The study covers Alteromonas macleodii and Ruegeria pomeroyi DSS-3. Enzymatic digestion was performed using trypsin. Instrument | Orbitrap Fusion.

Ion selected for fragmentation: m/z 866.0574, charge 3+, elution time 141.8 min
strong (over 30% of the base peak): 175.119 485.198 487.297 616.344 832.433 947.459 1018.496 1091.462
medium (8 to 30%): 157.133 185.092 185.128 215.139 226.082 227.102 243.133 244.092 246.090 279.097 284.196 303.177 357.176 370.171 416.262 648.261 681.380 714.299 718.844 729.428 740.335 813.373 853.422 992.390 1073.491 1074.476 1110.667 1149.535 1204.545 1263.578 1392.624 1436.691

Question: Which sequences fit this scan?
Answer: YDPSGQDTGAVLENMADCLEALQR
Confidence: 99%

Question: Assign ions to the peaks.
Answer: 157.133 is int AL-CO; 175.119 is y(1)+; 185.092 is int PS; 185.128 is int AL; 215.139 is int LE-CO; 243.133 is int LE; 244.092 is int QD; 246.090 is int NM; 279.097 is b(2)+; 284.196 is int AVL; 303.177 is y(2)+; 357.176 is int LEN; 370.171 is int PSGQ; 416.262 is y(3)+; 485.198 is int PSGQD; 487.297 is y(4)+; 616.344 is y(5)+; 648.261 is b(6)+; 729.428 is y(6)+; 832.433 is y(7)+; 947.459 is y(8)+; 992.390 is b(10)+; 1018.496 is y(9)+; 1091.462 is b(11)+; 1149.535 is y(10)+; 1204.545 is b(12)+; 1263.578 is y(11)+; 1392.624 is y(12)+

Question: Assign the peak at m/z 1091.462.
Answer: m/z 1091.462 is identified as b(11)+, representing the first 11 residues (YDPSGQDTGAV), charge 1+.